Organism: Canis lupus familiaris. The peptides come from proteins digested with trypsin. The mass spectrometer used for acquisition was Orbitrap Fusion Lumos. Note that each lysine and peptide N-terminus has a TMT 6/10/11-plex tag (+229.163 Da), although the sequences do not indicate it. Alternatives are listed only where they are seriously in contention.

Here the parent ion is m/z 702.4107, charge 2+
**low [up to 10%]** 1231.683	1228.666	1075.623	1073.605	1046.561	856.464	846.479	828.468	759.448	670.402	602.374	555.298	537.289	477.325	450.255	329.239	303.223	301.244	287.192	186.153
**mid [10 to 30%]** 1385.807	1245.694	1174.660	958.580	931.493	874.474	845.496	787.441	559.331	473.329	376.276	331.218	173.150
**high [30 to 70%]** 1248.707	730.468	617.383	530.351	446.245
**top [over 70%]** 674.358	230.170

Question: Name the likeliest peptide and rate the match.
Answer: TDIDISGPK
Reliability: 99%

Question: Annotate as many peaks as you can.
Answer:
m/z 230.170: cleaved tag
m/z 303.223: a(1)
m/z 331.218: b(1)
m/z 376.276: y(1)
m/z 446.245: b(2)
m/z 473.329: y(2)
m/z 530.351: y(3)
m/z 559.331: b(3)
m/z 617.383: y(4)
m/z 674.358: b(4)
m/z 730.468: y(5)
m/z 759.448: a(5)
m/z 787.441: b(5)
m/z 828.468: y(6)-NH3
m/z 845.496: y(6)
m/z 846.479: a(6)
m/z 856.464: b(6)-H2O
m/z 874.474: b(6)
m/z 931.493: b(7)
m/z 958.580: y(7)
m/z 1073.605: y(8)

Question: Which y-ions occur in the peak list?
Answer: y1, y2, y3, y4, y5, y6, y7 and y8.

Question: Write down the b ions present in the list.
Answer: b1, b2, b3, b4, b5, b6 and b7.

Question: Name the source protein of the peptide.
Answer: AHNAK nucleoprotein (AHNAK, A0A8C0MJ24), residues 4337 to 4345.